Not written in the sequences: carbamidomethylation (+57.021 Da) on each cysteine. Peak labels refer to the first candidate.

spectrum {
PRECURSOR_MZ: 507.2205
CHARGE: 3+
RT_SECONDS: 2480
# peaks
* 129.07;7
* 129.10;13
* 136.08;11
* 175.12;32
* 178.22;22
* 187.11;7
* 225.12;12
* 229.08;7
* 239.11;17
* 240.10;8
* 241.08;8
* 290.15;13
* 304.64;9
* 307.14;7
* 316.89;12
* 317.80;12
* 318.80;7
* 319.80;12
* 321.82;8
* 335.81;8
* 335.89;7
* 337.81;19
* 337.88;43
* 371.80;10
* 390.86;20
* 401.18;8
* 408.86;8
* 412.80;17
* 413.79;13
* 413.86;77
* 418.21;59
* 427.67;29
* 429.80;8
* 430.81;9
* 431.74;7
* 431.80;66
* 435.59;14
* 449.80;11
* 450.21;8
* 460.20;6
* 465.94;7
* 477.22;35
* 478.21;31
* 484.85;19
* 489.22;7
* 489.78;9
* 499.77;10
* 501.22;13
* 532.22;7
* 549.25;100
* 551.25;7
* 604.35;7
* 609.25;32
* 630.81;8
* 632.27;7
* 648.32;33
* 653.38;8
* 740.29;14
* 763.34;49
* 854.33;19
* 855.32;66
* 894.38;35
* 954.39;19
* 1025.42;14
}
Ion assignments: y1 at 175.12; b2-H2O at 239.11; b2-NH3 at 240.10; y2 at 290.15; b5-H2O(2+) at 304.64; y3-NH3 at 401.18; y3 at 418.21; b7-H2O(2+) at 427.67; b4-H2O at 477.22; b4-NH3 at 478.21; p-H2O(3+) at 501.22; y4-NH3 at 532.22; y4 at 549.25; b5-NH3 at 609.25; y10(2+) at 632.27; y5 at 648.32; b6-NH3 at 740.29; y6 at 763.34; b7-H2O at 854.33; b7-NH3 at 855.32; y7 at 894.38; b8-NH3 at 954.39; y8 at 1025.42
First choice: QQTHMMDVMQDR [99%]
Molecular formula: C59H98N20O21S3
Precursor mass error: +1.3 ppm
Share of listed intensity explained: 53%
Bonds covered: 9 of 11
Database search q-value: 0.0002
Taxon: Macaca mulatta
Order not fixed by the main ion series: T3-H4

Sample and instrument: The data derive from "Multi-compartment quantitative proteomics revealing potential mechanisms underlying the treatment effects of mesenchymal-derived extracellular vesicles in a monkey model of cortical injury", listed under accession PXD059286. The sample under study is from Macaca mulatta. Digested with trypsin. Fragmentation: HCD; instrument: Orbitrap Fusion Lumos.